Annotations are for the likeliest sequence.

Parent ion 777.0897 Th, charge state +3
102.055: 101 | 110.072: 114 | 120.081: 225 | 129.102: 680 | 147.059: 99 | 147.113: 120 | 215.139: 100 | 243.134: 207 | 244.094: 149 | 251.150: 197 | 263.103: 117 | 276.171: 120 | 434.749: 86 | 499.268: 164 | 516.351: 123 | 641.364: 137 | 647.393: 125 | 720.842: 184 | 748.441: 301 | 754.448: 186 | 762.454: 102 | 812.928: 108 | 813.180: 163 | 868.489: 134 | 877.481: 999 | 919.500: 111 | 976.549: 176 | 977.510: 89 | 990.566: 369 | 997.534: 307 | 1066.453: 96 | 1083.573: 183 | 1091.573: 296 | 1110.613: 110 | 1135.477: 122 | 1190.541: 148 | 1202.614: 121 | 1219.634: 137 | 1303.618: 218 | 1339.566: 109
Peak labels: 147.113 is y1 +K, 762.454 is y7, 877.481 is y8 +N(deam), 976.549 is y9 +V, 1091.573 is y10 +D, 1219.634 is y11 +Q, 641.364 is b6, 754.448 is b7 +L, 868.489 is b8 +N, 434.749 is b8++, 997.534 is b9 +E, 499.268 is b9++, 1110.613 is b10 +L, 129.102 is y1-H2O, 1202.614 is y11-NH3, 215.139 is internal-EL-CO, 243.134 is internal-EL, 244.094 is internal-NE, 102.055 is immonium E, 120.081 is immonium F
Top candidate: NLKGDLLNELQDVN(deam)GVQFLAK - 0.98
Chemical formula: C103H169N27O34 | Monoisotopic mass: 2328.2325 Da | Matched intensity: 59% | Bonds covered: 10 of 20 | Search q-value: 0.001 | Protein's organism: Cellulophaga lytica | Order taken from the database: N1-L6, G15-A20

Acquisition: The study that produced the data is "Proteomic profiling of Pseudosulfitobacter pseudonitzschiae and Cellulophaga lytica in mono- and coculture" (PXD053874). Organisms in this study: Cellulophaga lytica and Pseudosulfitobacter pseudonitzschiae. The sample: material: cells from agar colonies; medium: RMAR agar (1.2% agar). Protease for the digest: trypsin. Fragmentation by HCD; spectra measured on Orbitrap Exploris 480.